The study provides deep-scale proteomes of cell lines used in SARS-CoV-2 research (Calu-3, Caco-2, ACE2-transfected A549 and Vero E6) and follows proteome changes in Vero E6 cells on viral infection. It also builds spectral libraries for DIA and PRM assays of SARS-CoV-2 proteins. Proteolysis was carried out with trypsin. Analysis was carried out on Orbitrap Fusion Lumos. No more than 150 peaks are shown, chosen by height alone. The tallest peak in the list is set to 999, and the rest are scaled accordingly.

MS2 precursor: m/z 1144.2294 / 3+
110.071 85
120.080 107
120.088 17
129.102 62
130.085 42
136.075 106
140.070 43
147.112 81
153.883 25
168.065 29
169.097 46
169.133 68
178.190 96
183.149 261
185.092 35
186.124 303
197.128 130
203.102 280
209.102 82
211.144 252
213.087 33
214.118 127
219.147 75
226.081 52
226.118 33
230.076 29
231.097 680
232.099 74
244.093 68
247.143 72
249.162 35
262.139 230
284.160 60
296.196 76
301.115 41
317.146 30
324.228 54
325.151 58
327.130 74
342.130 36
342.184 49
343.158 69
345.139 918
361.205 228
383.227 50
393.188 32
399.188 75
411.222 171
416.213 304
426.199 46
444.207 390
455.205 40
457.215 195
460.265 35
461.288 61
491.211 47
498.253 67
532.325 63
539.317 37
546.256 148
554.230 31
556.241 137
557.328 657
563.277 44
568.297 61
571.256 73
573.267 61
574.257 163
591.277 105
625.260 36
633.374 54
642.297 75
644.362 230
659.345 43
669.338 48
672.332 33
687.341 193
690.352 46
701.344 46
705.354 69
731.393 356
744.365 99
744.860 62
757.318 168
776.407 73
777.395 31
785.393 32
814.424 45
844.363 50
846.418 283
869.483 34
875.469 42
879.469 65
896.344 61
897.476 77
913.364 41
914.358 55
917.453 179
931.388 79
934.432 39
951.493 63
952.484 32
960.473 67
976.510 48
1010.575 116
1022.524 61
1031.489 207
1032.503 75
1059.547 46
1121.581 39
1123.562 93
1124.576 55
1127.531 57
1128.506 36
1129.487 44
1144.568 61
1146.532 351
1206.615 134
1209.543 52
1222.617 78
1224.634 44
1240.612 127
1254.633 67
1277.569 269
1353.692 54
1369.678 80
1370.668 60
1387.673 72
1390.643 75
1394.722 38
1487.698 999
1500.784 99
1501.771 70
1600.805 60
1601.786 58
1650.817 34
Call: TENVFVDEPLIHATTYIPLMDNADSSPVVDK (very high, 99%)
Mods: none
Monoisotopic mass: 3429.6650 Da
Mass error: +0.4 ppm
Share of listed intensity explained: 72%
Bond coverage: 19 of 30
Order not shown by the fragments: T1-E2, D7-Y16, P27-V28
Assigned peaks:
110.07 → Imm-H
120.08 → Imm-F
129.10 → y1-H2O
130.09 → y1-NH3
136.08 → Imm-Y
147.11 → y1
169.13 → PV-CO internal
183.15 → PL-CO internal
185.09 → SP internal
186.12 → NV-CO internal
197.13 → PV internal
203.10 → a2
209.10 → HA internal
211.14 → PL internal
213.09 → b2-H2O
214.12 → NV internal
219.15 → VF-CO internal
226.08 → EN-H2O internal
230.08 → DN internal
231.10 → b2
232.10 → b2 isotope
244.09 → EN internal
247.14 → VF internal
262.14 → y2
284.16 → SPV internal
296.20 → PVV internal
301.12 → DNA internal
317.15 → a3
324.23 → PLI internal
325.15 → ENV-H2O internal
327.13 → b3-H2O
342.13 → DEP internal
342.18 → PLM internal
343.16 → ENV internal
345.14 → b3
361.21 → y3
383.23 → SPVV internal
411.22 → PVVD internal
416.21 → a4
426.20 → b4-H2O
444.21 → b4
461.29 → PLIH internal
491.21 → FVDE internal
532.33 → PLIHA internal
539.32 → y5-H2O
557.33 → y5
563.28 → a5
571.26 → PLMDN internal
573.27 → b5-H2O
574.26 → b5-NH3
591.28 → b5
633.37 → PLIHAT internal
644.36 → y6
672.33 → b6-H2O
690.35 → b6
731.39 → y7
744.37 → y14++
744.86 → y14++ isotope
846.42 → y8
917.45 → y9
1031.49 → y10
1127.53 → b10-NH3
1128.51 → y11-H2O
1129.49 → y11-NH3
1146.53 → y11
1240.61 → b11-NH3
1277.57 → y12
1390.64 → y13
1487.70 → y14
1600.81 → y15
1650.82 → b15-NH3